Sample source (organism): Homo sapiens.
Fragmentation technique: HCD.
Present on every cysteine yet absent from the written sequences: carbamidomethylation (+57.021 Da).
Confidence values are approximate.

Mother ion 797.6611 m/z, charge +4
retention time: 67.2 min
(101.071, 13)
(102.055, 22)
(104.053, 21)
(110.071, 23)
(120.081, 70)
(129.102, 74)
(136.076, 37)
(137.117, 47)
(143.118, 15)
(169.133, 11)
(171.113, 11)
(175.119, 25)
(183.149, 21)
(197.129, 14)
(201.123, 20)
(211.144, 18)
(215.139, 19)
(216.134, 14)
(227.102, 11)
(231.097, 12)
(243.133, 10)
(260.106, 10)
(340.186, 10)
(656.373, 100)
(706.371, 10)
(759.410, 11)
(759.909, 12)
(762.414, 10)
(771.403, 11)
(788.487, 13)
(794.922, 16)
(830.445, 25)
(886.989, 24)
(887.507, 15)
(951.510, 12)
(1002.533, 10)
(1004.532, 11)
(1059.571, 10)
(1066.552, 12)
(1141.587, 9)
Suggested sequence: SKTEFLSFMNTELAAFTKNQKDPGVLDR
How sure: 0.90
Explained intensity: 54%
Interpreted peaks: y6 (656.373), F immonium (120.081), y15++ (830.445), y1 (175.119), y16++ (886.989), E immonium (102.055), M immonium (104.053), int LS (201.123), int EL-CO (215.139), y14++ (794.922), b2 (216.134), Q immonium (101.071), y17++ (951.510), y13++ isotope (759.909), int TE (231.097), y13++ (759.410), y7 (771.403), int EL (243.133), b6 (706.371), y10 (1141.587)